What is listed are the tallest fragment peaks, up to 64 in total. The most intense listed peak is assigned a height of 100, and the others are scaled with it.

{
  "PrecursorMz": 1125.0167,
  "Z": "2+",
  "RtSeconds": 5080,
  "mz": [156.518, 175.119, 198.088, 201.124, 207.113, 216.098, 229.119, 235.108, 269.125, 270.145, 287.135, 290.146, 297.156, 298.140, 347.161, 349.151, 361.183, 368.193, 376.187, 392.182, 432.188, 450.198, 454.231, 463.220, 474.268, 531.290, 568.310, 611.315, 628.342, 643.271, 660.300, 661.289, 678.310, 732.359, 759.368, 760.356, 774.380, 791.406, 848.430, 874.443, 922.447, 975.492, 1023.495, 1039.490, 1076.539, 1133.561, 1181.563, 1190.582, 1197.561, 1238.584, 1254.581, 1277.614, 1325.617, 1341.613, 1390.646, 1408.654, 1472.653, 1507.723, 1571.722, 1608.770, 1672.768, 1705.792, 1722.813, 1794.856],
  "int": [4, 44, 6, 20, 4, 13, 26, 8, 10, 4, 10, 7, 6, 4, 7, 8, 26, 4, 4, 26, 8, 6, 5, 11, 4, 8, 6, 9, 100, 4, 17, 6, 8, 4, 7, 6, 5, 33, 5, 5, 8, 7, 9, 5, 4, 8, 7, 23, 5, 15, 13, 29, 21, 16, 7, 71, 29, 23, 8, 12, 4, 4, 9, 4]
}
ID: DLYANTVM(ox)SGGTTMYPGIADR (confidence 95%)
PTMs: oxidation on M8
Molecular formula: C95H149N25O34S2
Monoisotopic mass: 2248.0140 Da
Intensity explained: 77%
Bond coverage: 18 of 20
Observed mass: 2248.019 Da
Order not fixed by the main ion series: D1-L2, G11-T12
Fragment ions:
y1: 175.119
y2: 290.146
y3: 361.183
y4: 474.268
y5: 531.290
y6: 628.342
y7: 791.406
y8: 922.447
y9: 1023.495
y11: 1181.563
y12: 1238.584
y13: 1325.617
y14: 1472.653
y15: 1571.722
y16: 1672.768
b2: 229.119
b3: 392.182
b4: 463.220
b6: 678.310
y6-NH3: 611.315
y7-NH3: 774.380
y14-CH4SO: 1408.654
y15-CH4SO: 1507.723
y16-CH4SO: 1608.770
y17-CH4SO: 1722.813
b6-H2O: 660.300
b6-NH3: 661.289
b7-H2O: 759.368
b7-NH3: 760.356
a2: 201.124
int(NT-H2O): 198.088
int(YA-CO): 207.113
int(NT): 216.098
int(YA): 235.108
int(ANT-H2O): 269.125
int(ANT): 287.135
int(YAN): 349.151
int(YANT): 450.198
int(PGIAD): 454.231

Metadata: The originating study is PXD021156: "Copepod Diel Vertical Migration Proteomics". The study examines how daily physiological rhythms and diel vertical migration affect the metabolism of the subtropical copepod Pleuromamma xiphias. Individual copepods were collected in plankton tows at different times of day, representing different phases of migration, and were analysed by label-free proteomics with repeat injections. Sample details: organism: Pleuromamma xiphias; material: whole body (single copepod); setting: open ocean, subtropical Atlantic, plankton tow. Digest: trypsin. Spectra were recorded on Q Exactive using HCD fragmentation.